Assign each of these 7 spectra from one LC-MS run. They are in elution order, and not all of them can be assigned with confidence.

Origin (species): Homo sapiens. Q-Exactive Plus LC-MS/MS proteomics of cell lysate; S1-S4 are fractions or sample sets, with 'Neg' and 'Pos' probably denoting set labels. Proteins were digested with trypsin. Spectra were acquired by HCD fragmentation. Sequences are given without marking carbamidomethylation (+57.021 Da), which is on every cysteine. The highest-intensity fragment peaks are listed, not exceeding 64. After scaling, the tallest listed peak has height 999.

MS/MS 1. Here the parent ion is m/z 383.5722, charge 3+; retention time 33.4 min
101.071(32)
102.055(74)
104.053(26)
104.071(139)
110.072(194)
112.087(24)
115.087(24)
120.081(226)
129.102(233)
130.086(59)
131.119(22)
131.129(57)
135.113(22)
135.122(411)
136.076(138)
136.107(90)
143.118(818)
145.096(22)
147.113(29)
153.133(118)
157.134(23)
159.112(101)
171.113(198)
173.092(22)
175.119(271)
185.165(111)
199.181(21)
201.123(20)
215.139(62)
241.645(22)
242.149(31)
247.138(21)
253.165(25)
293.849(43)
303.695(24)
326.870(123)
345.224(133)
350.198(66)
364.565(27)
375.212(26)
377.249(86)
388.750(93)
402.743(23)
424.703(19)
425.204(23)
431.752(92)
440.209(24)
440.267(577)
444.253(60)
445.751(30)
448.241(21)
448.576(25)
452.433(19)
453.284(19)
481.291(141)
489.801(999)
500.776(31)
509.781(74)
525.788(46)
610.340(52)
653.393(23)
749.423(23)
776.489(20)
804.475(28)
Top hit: GLVLRQHGIR 99%
Explained intensity: 57%
Backbone bonds with an ion: 7 of 9
Marked peaks:
101.071(32) = Imm-Q
102.055(74) = ?
104.053(26) = ?
104.071(139) = ?
110.072(194) = Imm-H
112.087(24) = Imm-R-NH3
115.087(24) = ?
120.081(226) = ?
129.102(233) = ?
130.086(59) = ?
131.119(22) = ?
131.129(57) = ?
135.113(22) = ?
135.122(411) = ?
136.076(138) = ?
136.107(90) = ?
143.118(818) = a2
145.096(22) = ?
147.113(29) = ?
153.133(118) = ?
157.134(23) = ?
159.112(101) = ?
171.113(198) = b2
173.092(22) = ?
175.119(271) = y1
185.165(111) = ?
199.181(21) = ?
201.123(20) = ?
215.139(62) = ?
241.645(22) = y4 2+
242.149(31) = ?
247.138(21) = ?
253.165(25) = ?
293.849(43) = y7 3+
303.695(24) = ?
326.870(123) = y8 3+
345.224(133) = y3
350.198(66) = ?
364.565(27) = y9 3+
375.212(26) = y6-NH3 2+
377.249(86) = ?
388.750(93) = ?
402.743(23) = b7 2+
424.703(19) = ?
425.204(23) = ?
431.752(92) = y7-NH3 2+
440.209(24) = ?
440.267(577) = y7 2+
444.253(60) = ?
445.751(30) = ?
448.241(21) = ?
448.576(25) = ?
452.433(19) = ?
453.284(19) = ?
481.291(141) = y8-NH3 2+
489.801(999) = y8 2+
500.776(31) = ?
509.781(74) = ?
525.788(46) = ?
610.340(52) = y5
653.393(23) = ?
749.423(23) = y6-NH3
776.489(20) = ?
804.475(28) = ?

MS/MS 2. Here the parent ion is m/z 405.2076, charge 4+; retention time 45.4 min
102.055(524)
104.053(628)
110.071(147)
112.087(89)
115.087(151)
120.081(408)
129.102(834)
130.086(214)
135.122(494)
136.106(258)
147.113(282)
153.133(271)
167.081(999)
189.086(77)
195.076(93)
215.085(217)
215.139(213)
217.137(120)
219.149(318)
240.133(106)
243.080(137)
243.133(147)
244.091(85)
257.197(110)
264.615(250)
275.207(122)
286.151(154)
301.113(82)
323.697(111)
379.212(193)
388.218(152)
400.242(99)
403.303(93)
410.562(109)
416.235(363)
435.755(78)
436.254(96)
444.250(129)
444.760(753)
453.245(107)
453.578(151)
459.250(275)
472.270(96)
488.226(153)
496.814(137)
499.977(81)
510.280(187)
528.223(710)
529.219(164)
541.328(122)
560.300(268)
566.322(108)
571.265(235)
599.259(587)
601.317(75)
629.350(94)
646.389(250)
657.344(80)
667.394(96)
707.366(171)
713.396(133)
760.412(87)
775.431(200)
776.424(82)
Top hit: [Gln->pyro-Glu]-QMERAMLENEKKK 99%
Explained intensity: 59%
Backbone bonds with an ion: 10 of 12
Marked peaks:
102.055(524) = Imm-E
104.053(628) = Imm-M
110.071(147) = ?
112.087(89) = Imm-R-NH3
115.087(151) = ?
120.081(408) = ?
129.102(834) = y1-H2O
130.086(214) = y1-NH3
135.122(494) = ?
136.106(258) = ?
147.113(282) = y1
153.133(271) = ?
167.081(999) = ?
189.086(77) = ?
195.076(93) = ?
215.085(217) = a2
215.139(213) = int. LE-CO
217.137(120) = ?
219.149(318) = ?
240.133(106) = ?
243.080(137) = b2
243.133(147) = int. LE
244.091(85) = int. EN
257.197(110) = y2-H2O
264.615(250) = b4 2+
275.207(122) = y2
286.151(154) = int. ER
301.113(82) = ?
323.697(111) = y5 2+
379.212(193) = y6-H2O 2+
388.218(152) = y6 2+
400.242(99) = ?
403.303(93) = y3
410.562(109) = ?
416.235(363) = y10 3+
435.755(78) = y7-H2O 2+
436.254(96) = ?
444.250(129) = ?
444.760(753) = y7 2+
453.245(107) = ?
453.578(151) = ?
459.250(275) = y11 3+
472.270(96) = int. RAML
488.226(153) = int. MERA
496.814(137) = ?
499.977(81) = ?
510.280(187) = y8 2+
528.223(710) = b4
529.219(164) = ?
541.328(122) = ?
560.300(268) = ?
566.322(108) = ?
571.265(235) = a5
599.259(587) = b5
601.317(75) = ?
629.350(94) = ?
646.389(250) = y5
657.344(80) = ?
667.394(96) = ?
707.366(171) = ?
713.396(133) = ?
760.412(87) = ?
775.431(200) = y6
776.424(82) = ?

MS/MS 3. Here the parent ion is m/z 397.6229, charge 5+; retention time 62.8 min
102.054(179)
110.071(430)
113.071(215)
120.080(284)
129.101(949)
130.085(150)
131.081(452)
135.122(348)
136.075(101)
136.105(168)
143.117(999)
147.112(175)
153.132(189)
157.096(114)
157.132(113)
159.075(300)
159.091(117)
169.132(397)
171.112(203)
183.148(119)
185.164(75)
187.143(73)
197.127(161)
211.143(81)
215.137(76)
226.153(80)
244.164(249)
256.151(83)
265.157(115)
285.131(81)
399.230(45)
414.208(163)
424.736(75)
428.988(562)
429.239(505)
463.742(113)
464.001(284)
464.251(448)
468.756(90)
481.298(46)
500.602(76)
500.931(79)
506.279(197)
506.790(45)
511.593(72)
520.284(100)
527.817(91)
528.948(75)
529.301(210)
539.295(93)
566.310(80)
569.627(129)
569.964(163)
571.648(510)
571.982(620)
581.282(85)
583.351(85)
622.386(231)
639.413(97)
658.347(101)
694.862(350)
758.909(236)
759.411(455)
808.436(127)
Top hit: IGTPVKVRFQEAEERPK 99%
Explained intensity: 44%
Backbone bonds with an ion: 10 of 16
Marked peaks:
102.054(179) = Imm-E
110.071(430) = ?
113.071(215) = ?
120.080(284) = Imm-F
129.101(949) = y1-H2O
130.085(150) = y1-NH3
131.081(452) = ?
135.122(348) = ?
136.075(101) = ?
136.105(168) = ?
143.117(999) = a2
147.112(175) = y1
153.132(189) = ?
157.096(114) = ?
157.132(113) = ?
159.075(300) = ?
159.091(117) = ?
169.132(397) = ?
171.112(203) = b2
183.148(119) = ?
185.164(75) = ?
187.143(73) = ?
197.127(161) = ?
211.143(81) = ?
215.137(76) = ?
226.153(80) = y2-H2O
244.164(249) = y2
256.151(83) = y4-H2O 2+
265.157(115) = y4 2+
285.131(81) = ?
399.230(45) = ?
414.208(163) = ?
424.736(75) = ?
428.988(562) = ?
429.239(505) = ?
463.742(113) = ?
464.001(284) = ?
464.251(448) = ?
468.756(90) = ?
481.298(46) = ?
500.602(76) = ?
500.931(79) = ?
506.279(197) = y12 3+
506.790(45) = ?
511.593(72) = ?
520.284(100) = ?
527.817(91) = ?
528.948(75) = b14 3+
529.301(210) = y4
539.295(93) = y13 3+
566.310(80) = ?
569.627(129) = ?
569.964(163) = ?
571.648(510) = y14 3+
571.982(620) = y14 3+ M+1
581.282(85) = ?
583.351(85) = ?
622.386(231) = ?
639.413(97) = ?
658.347(101) = y5
694.862(350) = y11 2+
758.909(236) = y12 2+
759.411(455) = ?
808.436(127) = y13 2+

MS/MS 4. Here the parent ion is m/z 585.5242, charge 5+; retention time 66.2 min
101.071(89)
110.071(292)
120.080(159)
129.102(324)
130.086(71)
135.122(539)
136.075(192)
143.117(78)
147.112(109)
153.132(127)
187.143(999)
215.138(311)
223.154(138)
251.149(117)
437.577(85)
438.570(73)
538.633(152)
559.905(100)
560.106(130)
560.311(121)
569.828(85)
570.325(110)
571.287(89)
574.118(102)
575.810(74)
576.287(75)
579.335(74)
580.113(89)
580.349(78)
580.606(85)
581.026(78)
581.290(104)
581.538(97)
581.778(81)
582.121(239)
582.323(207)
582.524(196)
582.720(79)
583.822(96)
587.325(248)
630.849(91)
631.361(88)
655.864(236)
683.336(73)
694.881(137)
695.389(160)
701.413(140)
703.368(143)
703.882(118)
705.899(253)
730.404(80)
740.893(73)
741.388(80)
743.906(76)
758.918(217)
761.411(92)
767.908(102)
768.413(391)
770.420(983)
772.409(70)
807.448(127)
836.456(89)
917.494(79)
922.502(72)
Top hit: LRATGGNRTKTPGPGAQSALRALARSGMK 60%
Marked peaks:
101.071(89) = Imm-Q
110.071(292) = ?
120.080(159) = ?
129.102(324) = y1-H2O
130.086(71) = y1-NH3
135.122(539) = ?
136.075(192) = ?
143.117(78) = ?
147.112(109) = y1
153.132(127) = ?
187.143(999) = ?
215.138(311) = ?
223.154(138) = ?
251.149(117) = ?
437.577(85) = b13 3+
438.570(73) = ?
538.633(152) = y16 3+
559.905(100) = ?
560.106(130) = ?
560.311(121) = ?
569.828(85) = b11-H2O 2+
570.325(110) = b11-NH3 2+
571.287(89) = ?
574.118(102) = ?
575.810(74) = ?
576.287(75) = ?
579.335(74) = ?
580.113(89) = ?
580.349(78) = ?
580.606(85) = ?
581.026(78) = ?
581.290(104) = ?
581.538(97) = ?
581.778(81) = ?
582.121(239) = parent-NH3 5+
582.323(207) = parent-NH3 5+ M+1
582.524(196) = parent-NH3 5+ M+2
582.720(79) = parent-NH3 5+ M+3
583.822(96) = ?
587.325(248) = ?
630.849(91) = y12 2+
631.361(88) = ?
655.864(236) = b13 2+
683.336(73) = ?
694.881(137) = y13 2+
695.389(160) = b14-H2O 2+
701.413(140) = ?
703.368(143) = ?
703.882(118) = ?
705.899(253) = ?
730.404(80) = y14 2+
740.893(73) = ?
741.388(80) = ?
743.906(76) = ?
758.918(217) = y15 2+
761.411(92) = ?
767.908(102) = ?
768.413(391) = b16 2+
770.420(983) = ?
772.409(70) = ?
807.448(127) = y16 2+
836.456(89) = ?
917.494(79) = ?
922.502(72) = ?

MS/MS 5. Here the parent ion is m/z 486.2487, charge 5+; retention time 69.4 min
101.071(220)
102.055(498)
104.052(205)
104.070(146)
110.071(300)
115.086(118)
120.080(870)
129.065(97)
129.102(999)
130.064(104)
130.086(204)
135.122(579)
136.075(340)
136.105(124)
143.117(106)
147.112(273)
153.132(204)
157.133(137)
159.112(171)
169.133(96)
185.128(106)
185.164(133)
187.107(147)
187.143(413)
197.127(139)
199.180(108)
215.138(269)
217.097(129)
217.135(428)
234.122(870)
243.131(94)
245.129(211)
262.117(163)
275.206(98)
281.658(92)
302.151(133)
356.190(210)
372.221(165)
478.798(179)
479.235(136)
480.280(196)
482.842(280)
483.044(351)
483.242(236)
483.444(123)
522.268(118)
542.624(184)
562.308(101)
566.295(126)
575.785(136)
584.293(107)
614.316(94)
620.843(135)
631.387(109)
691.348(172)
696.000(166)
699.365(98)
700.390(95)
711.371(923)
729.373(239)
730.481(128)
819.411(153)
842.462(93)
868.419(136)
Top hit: KTLEEEAKTHEAQIQEMRQK 90%
Explained intensity: 32%
Backbone bonds with an ion: 6 of 19
Marked peaks:
101.071(220) = Imm-Q
102.055(498) = Imm-E
104.052(205) = Imm-M
104.070(146) = ?
110.071(300) = Imm-H
115.086(118) = ?
120.080(870) = ?
129.065(97) = ?
129.102(999) = y1-H2O
130.064(104) = ?
130.086(204) = y1-NH3
135.122(579) = ?
136.075(340) = ?
136.105(124) = ?
143.117(106) = ?
147.112(273) = y1
153.132(204) = ?
157.133(137) = ?
159.112(171) = ?
169.133(96) = ?
185.128(106) = ?
185.164(133) = ?
187.107(147) = ?
187.143(413) = ?
197.127(139) = ?
199.180(108) = ?
215.138(269) = ?
217.097(129) = ?
217.135(428) = ?
234.122(870) = ?
243.131(94) = ?
245.129(211) = ?
262.117(163) = ?
275.206(98) = ?
281.658(92) = y4 2+
302.151(133) = ?
356.190(210) = ?
372.221(165) = ?
478.798(179) = ?
479.235(136) = ?
480.280(196) = ?
482.842(280) = parent-NH3 5+
483.044(351) = parent-NH3 5+ M+1
483.242(236) = parent-NH3 5+ M+2
483.444(123) = parent-NH3 5+ M+3
522.268(118) = y8-NH3 2+
542.624(184) = ?
562.308(101) = y4
566.295(126) = y9 2+
575.785(136) = b10-NH3 2+
584.293(107) = b10 2+
614.316(94) = ?
620.843(135) = ?
631.387(109) = ?
691.348(172) = y5
696.000(166) = ?
699.365(98) = ?
700.390(95) = ?
711.371(923) = ?
729.373(239) = ?
730.481(128) = ?
819.411(153) = y6
842.462(93) = ?
868.419(136) = ?

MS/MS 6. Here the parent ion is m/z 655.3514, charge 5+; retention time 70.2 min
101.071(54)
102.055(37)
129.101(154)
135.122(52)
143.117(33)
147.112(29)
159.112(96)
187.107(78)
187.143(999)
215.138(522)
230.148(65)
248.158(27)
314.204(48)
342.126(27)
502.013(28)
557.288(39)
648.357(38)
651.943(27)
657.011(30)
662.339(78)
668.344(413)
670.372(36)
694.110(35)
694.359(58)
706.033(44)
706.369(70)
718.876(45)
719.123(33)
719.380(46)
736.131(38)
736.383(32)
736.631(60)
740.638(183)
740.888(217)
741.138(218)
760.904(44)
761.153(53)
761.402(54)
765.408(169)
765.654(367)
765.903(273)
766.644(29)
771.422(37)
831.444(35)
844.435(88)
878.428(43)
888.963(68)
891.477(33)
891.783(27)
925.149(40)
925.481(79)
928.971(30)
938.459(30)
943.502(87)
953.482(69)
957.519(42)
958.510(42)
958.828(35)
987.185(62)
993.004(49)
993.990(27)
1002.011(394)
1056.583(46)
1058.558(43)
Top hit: TLVSVTKEGLELPEDEEEKKKQEEKKTK 90%
Explained intensity: 56%
Backbone bonds with an ion: 11 of 27
Marked peaks:
101.071(54) = Imm-Q
102.055(37) = Imm-E
129.101(154) = y1-H2O
135.122(52) = ?
143.117(33) = ?
147.112(29) = y1
159.112(96) = int. VS-CO
187.107(78) = int. VS
187.143(999) = a2
215.138(522) = b2
230.148(65) = y2-H2O
248.158(27) = y2
314.204(48) = b3
342.126(27) = int. PED
502.013(28) = ?
557.288(39) = ?
648.357(38) = ?
651.943(27) = parent-NH3 5+
657.011(30) = ?
662.339(78) = ?
668.344(413) = y16 3+
670.372(36) = ?
694.110(35) = ?
694.359(58) = ?
706.033(44) = y17 3+
706.369(70) = y17 3+ M+1
718.876(45) = ?
719.123(33) = ?
719.380(46) = ?
736.131(38) = ?
736.383(32) = ?
736.631(60) = ?
740.638(183) = ?
740.888(217) = ?
741.138(218) = ?
760.904(44) = ?
761.153(53) = ?
761.402(54) = ?
765.408(169) = ?
765.654(367) = ?
765.903(273) = ?
766.644(29) = ?
771.422(37) = ?
831.444(35) = y13 2+
844.435(88) = ?
878.428(43) = ?
888.963(68) = y14 2+
891.477(33) = y22 3+
891.783(27) = ?
925.149(40) = y23 3+
925.481(79) = y23 3+ M+1
928.971(30) = ?
938.459(30) = ?
943.502(87) = ?
953.482(69) = y15 2+
957.519(42) = ?
958.510(42) = ?
958.828(35) = ?
987.185(62) = y25 3+
993.004(49) = y16-H2O 2+
993.990(27) = ?
1002.011(394) = y16 2+
1056.583(46) = ?
1058.558(43) = y17 2+

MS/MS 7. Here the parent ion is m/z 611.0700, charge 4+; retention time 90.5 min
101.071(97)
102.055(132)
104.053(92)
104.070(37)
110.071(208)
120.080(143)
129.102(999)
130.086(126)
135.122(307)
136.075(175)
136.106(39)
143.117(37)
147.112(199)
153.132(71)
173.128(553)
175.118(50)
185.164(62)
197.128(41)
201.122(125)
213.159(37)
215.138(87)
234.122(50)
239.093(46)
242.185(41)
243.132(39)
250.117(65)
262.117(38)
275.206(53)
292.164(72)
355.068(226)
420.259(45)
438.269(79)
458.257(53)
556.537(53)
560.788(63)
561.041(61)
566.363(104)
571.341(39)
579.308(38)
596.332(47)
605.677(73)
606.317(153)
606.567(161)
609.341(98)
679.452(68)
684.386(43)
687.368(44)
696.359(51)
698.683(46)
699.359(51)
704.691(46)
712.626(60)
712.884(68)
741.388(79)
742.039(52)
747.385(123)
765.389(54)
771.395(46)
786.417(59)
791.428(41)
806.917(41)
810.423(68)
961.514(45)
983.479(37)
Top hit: SLKELQEMDKDDESLIKYKK at M+1 90%
Explained intensity: 59%
Backbone bonds with an ion: 11 of 19
Marked peaks:
101.071(97) = Imm-Q
102.055(132) = Imm-E
104.053(92) = Imm-M
104.070(37) = ?
110.071(208) = ?
120.080(143) = ?
129.102(999) = y1-H2O
130.086(126) = y1-NH3
135.122(307) = ?
136.075(175) = Imm-Y
136.106(39) = ?
143.117(37) = ?
147.112(199) = y1
153.132(71) = ?
173.128(553) = a2
175.118(50) = ?
185.164(62) = ?
197.128(41) = ?
201.122(125) = b2
213.159(37) = ?
215.138(87) = ?
234.122(50) = ?
239.093(46) = ?
242.185(41) = ?
243.132(39) = ?
250.117(65) = ?
262.117(38) = ?
275.206(53) = y2
292.164(72) = ?
355.068(226) = ?
420.259(45) = y3-H2O
438.269(79) = y3
458.257(53) = b4
556.537(53) = ?
560.788(63) = y18 4+
561.041(61) = y18 4+ M+1
566.363(104) = y4
571.341(39) = b5
579.308(38) = ?
596.332(47) = ?
605.677(73) = ?
606.317(153) = parent-H2O 4+
606.567(161) = parent-NH3 4+
609.341(98) = ?
679.452(68) = y5
684.386(43) = ?
687.368(44) = ?
696.359(51) = ?
698.683(46) = ?
699.359(51) = ?
704.691(46) = y17 3+
712.626(60) = ?
712.884(68) = ?
741.388(79) = y12 2+
742.039(52) = ?
747.385(123) = y18 3+
765.389(54) = b19 3+
771.395(46) = ?
786.417(59) = ?
791.428(41) = ?
806.917(41) = y13 2+
810.423(68) = b7-H2O
961.514(45) = ?
983.479(37) = y16-NH3 2+